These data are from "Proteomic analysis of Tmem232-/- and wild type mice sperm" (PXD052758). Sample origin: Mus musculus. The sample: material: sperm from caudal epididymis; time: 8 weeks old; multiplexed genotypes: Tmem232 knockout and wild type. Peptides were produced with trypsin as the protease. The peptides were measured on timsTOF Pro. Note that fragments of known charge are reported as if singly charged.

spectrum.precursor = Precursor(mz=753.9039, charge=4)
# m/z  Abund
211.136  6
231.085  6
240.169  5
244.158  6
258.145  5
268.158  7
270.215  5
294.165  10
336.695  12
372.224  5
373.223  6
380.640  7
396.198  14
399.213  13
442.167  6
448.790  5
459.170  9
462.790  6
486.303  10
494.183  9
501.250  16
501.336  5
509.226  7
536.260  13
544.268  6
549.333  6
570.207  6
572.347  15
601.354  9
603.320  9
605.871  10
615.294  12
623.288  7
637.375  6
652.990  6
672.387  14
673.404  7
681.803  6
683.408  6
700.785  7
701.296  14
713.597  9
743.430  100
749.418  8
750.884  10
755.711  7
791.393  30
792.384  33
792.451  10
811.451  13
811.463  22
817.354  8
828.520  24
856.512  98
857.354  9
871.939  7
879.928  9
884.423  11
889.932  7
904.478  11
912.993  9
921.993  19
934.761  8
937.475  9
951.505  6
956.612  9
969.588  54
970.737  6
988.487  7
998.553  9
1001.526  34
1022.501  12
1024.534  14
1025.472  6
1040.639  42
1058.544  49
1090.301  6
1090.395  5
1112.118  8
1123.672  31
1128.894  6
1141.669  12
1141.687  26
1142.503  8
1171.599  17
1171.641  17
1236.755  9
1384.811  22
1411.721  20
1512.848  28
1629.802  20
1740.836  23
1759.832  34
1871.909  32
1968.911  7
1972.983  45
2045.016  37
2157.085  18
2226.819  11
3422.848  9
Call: HRPPLAALLATLEEAEELGPLPASHSHR
Certainty: almost certain, 99%
Modified residues: none | Elemental formula: C133H214N40O40 | Calculated monoisotopic mass: 3011.5941 Da | Mass error: -2.5 ppm | Source protein: Vimentin-type intermediate filament-associated coiled-coil protein (Vmac, Q8BP01) | Taxon: Mus musculus
Annotated peaks:
294.165: b_2
336.695: b_6^2
372.224: b_7^2
396.198: y_7^2
399.213: y_3
459.170: internal EEAE
536.260: y_4
601.354: b_5
603.320: internal PLPASH
623.288: y_5
672.387: b_6
683.408: b_13-H2O^2
743.430: b_7
749.418: prec-H2O^4
750.884: y_14^2
791.393: y_7
792.451: b_15^2
828.520: a_8
856.512: b_8
879.928: y_16^2
904.478: y_8
912.993: b_17-NH3^2
969.588: b_9
1001.526: y_9
1022.501: y_19^2
1040.639: b_10
1058.544: y_10
1123.672: b_11-H2O
1141.687: b_11
1171.641: y_11
1236.755: b_12-H2O
1411.721: y_13-H2O
1512.848: b_14
1629.802: y_15
1740.836: y_16-H2O
1871.909: y_17
1972.983: y_18
2157.085: y_20